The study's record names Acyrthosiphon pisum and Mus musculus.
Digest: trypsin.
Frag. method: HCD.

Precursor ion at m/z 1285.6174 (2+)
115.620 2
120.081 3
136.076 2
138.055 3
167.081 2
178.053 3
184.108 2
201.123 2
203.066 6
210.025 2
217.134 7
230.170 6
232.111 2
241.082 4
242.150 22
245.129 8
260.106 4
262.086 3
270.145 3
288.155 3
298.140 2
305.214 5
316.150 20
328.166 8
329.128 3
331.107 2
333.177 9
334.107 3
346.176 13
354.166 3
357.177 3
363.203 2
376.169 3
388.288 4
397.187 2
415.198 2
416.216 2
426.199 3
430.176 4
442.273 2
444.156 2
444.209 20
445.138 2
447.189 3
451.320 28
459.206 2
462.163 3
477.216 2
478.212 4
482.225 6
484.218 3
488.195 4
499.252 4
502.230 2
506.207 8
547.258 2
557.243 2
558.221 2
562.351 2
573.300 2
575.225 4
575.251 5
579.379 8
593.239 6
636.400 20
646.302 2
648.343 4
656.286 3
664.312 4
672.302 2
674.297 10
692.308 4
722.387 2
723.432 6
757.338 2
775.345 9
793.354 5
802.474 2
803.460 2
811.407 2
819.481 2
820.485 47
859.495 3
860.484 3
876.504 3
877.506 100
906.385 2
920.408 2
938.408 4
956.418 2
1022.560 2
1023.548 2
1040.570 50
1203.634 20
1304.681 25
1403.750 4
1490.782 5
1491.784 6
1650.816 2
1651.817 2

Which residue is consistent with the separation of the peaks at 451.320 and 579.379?
Observed 128.059, residue mass 128.059, matched to glutamine (Q).

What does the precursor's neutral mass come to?
Mass (neutral) 2569.220 Da, computed as (m/z − 1.00728) × 2.

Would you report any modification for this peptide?
Yes. To report: carbamidomethylation on C9 and a TMTpro tag on K20.

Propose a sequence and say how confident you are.
1) SDIQMPFTC[+57.0215]SVTYYGPSGQK[+304.2071]	99%

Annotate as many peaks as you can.
120.081: imm(F); 136.076: imm(Y); 201.123: internal VT; 203.066: b2; 217.134: internal PF-CO; 232.111: internal QM-CO; 242.150: internal IQ; 245.129: internal PF; 260.106: internal QM; 262.086: internal TC[+57.0215]; 288.155: a3; 298.140: b3-H2O; 305.214: tag ion; 316.150: b3; 328.166: internal PFT-H2O; 346.176: internal PFT; 357.177: internal DIQ; 376.169: internal MPF; 416.216: a4; 426.199: b4-H2O; 444.209: b4; 451.320: y1; 477.216: internal MPFT; 506.207: internal PFTC[+57.0215]; 547.258: a5; 557.243: b5-H2O; 558.221: b5-NH3; 562.351: y2-NH3; 575.251: b5; 579.379: y2; 593.239: internal PFTC[+57.0215]S; 636.400: y3; 672.302: b6; 692.308: internal PFTC[+57.0215]SV; 723.432: y4; 802.474: y5-H2O; 803.460: y5-NH3; 820.485: y5; 859.495: y6-H2O; 860.484: y6-NH3; 877.506: y6; 1022.560: y7-H2O; 1023.548: y7-NH3; 1040.570: y7; 1203.634: y8; 1304.681: y9; 1403.750: y10; 1490.782: y11; 1491.784: y11 13C; 1650.816: y12; 1651.817: y12 13C

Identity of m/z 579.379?
Ion: y2. m/z: 579.379. Corresponds to the last 2 residues (QK), charge 1+.

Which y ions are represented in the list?
y1, y2, y3, y4, y5, y6, y7, y8, y9, y10, y11 and y12.

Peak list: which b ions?
b2, b3, b4, b5 and b6.